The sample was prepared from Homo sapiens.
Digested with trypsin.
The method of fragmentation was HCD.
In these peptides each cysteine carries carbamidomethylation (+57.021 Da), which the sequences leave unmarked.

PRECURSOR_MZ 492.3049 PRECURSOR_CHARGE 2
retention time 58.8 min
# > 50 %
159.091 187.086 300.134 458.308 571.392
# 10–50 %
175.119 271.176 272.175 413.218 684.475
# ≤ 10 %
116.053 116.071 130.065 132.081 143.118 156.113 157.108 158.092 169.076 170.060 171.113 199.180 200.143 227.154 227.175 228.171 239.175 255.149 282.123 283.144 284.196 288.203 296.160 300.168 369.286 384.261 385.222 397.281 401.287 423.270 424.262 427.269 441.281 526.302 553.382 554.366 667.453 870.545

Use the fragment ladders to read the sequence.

The 2+ precursor ion, m/z 492.3049, has neutral mass 982.595 Da.

The y-ion series, read from the C-terminus, with a start of 19.018 (water plus a proton):
y1 175.119: +156.101 = R
y2 288.203: +113.084 = L/I
y3 401.287: +113.084 = L/I
y4 458.308: +57.021 = G
y5 571.392: +113.084 = L/I
y6 684.475: +113.083 = L/I
Last y -> MH+ (whole peptide): 299.13 = a stretch that the mass alone does not identify

Take a proton (1.007) as the start and read the b series from the N-terminus:
b? 300.134: +299.127 = a stretch that the mass alone does not identify
b? 413.218: +113.084 = L/I
b? 526.302: +113.084 = L/I

That gives [gap 299.127]LLGLLR; these steps do not settle the rest. L is written for L/I.

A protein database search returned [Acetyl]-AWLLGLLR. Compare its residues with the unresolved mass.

The gap of 299.127 is [Acetyl]-AW, calculated 299.127.
Its calculated mass is 982.596 Da, and the precursor gives 982.595.

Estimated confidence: 99%
Peak annotations: 175.119: y1 +R, 288.203: y2 +L, 401.287: y3 +L, 458.308: y4 +G, 571.392: y5 +L, 684.475: y6 +L, 300.134: b2 +[Acetyl]-AW, 413.218: b3 +L, 526.302: b4 +L, 157.108: y1-H2O, 158.092: y1-NH3, 271.176: y2-NH3, 384.261: y3-NH3, 441.281: y4-NH3, 554.366: y5-NH3, 667.453: y6-NH3, 427.269: y7-NH3++, 282.123: b2-H2O, 385.222: a3, 143.118: internal LG-CO, 171.113: internal LG, 199.180: internal LL-CO, 227.175: internal LL, 272.175: internal WL-CO, 284.196: internal LLG, 300.168: internal WL, 397.281: internal LLGL, 159.091: W immonium